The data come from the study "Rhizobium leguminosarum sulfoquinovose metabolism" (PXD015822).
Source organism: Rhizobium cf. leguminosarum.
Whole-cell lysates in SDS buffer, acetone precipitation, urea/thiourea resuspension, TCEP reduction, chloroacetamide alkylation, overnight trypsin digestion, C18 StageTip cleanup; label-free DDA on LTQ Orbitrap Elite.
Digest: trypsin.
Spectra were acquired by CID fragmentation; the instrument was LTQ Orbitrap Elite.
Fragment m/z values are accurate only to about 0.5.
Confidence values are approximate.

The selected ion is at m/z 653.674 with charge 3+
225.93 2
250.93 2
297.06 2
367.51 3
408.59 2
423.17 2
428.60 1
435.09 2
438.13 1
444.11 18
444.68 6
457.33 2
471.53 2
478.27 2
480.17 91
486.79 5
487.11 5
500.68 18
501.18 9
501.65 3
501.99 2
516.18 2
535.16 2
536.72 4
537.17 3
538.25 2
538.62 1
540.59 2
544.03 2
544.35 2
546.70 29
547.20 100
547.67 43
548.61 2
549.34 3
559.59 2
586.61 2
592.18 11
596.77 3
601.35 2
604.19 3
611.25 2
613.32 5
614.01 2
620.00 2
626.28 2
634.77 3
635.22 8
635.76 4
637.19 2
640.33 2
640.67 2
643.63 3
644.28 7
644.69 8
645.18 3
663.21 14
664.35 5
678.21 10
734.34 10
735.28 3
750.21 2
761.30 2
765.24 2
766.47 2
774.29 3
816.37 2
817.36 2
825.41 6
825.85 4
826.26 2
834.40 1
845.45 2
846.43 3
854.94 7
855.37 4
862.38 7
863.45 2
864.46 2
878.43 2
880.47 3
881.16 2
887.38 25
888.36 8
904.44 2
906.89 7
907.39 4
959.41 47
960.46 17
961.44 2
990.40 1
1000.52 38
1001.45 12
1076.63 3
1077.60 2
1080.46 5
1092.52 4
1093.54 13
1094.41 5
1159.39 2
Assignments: 663.21 [y5], 734.34 [y6], 862.38 [y7], 959.41 [y8], 480.17 [y8++], 536.72 [y9++], 854.94 [y15++], 887.38 [b8], 444.11 [b8++], 1000.52 [b9], 500.68 [b9++], 613.32 [b11++], 825.41 [b15++], 906.89 [b16++], 664.35 [y5 isotope], 735.28 [y6 isotope], 863.45 [y7 isotope], 888.36 [b8 isotope], 960.46 [y8 isotope], 1001.45 [b9 isotope]
Sequences that fit:
  IHPGTFYALPQAPQQYK [very strong]
Modifications: none | Theoretical neutral mass: 1958.0050 Da | Backbone bonds with an ion: 8 of 16 | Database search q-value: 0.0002 | Precursor neutral mass: 1958.000 Da